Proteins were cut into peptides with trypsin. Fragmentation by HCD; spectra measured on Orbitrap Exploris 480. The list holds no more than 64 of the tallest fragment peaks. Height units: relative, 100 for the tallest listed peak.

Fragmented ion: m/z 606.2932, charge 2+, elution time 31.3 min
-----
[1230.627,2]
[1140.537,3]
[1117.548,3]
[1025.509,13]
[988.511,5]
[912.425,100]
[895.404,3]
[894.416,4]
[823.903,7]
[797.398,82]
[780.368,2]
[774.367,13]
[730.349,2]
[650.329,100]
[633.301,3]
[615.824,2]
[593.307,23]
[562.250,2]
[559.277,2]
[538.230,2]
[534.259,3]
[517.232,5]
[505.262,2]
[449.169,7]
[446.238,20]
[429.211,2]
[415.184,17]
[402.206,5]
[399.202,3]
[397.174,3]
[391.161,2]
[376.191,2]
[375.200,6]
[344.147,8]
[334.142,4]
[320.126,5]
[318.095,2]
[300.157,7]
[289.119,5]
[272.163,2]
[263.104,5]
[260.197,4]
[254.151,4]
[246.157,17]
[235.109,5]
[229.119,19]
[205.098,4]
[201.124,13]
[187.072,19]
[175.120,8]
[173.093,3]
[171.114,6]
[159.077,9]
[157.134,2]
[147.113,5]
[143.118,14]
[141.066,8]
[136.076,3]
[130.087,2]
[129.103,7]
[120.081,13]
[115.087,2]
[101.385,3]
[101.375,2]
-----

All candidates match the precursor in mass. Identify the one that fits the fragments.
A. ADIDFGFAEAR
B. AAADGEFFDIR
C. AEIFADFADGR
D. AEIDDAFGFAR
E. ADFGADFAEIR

Chosen: A (ADIDFGFAEAR). b and y ions matched to peaks: 15 for A, 2 for B, 2 for C, 3 for D and 6 for E.

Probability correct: 99%
Fragment annotation: F immonium at 120.08, a2 at 159.08, y1 at 175.12, b2 at 187.07, int DI-CO at 201.12, int FG at 205.10, int DI at 229.12, int DF-CO at 235.11, y2 at 246.16, int DF at 263.10, a3 at 272.16, b3 at 300.16, int DFG at 320.13, int DID at 344.15, y3 at 375.20, int IDF at 376.19, b4-H2O at 397.17, y7++ at 399.20, b4 at 415.18, y4-NH3 at 429.21, y4 at 446.24, a5 at 534.26, b5 at 562.25, y5 at 593.31, y6-NH3 at 633.30, y6 at 650.33, y7-NH3 at 780.37, y7 at 797.40, y8-H2O at 894.42, y8-NH3 at 895.40, y8 at 912.43, y9 at 1025.51, y10 at 1140.54